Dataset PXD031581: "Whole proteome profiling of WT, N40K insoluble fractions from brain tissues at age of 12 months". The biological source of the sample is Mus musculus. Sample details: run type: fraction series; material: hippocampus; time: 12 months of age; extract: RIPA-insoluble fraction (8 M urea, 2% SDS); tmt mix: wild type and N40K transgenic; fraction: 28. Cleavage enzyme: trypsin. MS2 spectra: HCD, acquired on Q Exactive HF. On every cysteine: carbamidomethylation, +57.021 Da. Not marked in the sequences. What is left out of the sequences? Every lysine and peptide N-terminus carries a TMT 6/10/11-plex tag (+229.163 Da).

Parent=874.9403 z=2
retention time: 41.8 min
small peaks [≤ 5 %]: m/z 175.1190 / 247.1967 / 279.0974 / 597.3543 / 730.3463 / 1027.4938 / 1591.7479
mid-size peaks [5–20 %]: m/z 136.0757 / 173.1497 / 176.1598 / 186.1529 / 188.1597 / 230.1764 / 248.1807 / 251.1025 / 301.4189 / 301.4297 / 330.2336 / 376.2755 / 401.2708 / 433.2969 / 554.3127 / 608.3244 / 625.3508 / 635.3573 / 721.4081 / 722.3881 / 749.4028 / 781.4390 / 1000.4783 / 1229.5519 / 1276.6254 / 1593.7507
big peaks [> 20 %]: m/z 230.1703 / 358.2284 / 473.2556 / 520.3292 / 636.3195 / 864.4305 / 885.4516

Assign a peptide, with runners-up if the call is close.
QDYIDYSDSGK - 0.99

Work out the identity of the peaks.
136.0757: imm(Y); 230.1703: intact tag; 251.1025: int. YS; 279.0974: int. DY; 330.2336: a1; 358.2284: b1; 376.2755: y1; 433.2969: y2; 473.2556: b2; 520.3292: y3; 608.3244: a3; 635.3573: y4; 636.3195: b3; 721.4081: a4; 722.3881: y5; 749.4028: b4; 864.4305: b5; 885.4516: y6; 1000.4783: y7; 1027.4938: b6; 1229.5519: b8; 1276.6254: y9

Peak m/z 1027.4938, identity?
mz=1027.4938; ion=b6; description=the first 6 residues (QDYIDY), charge 1+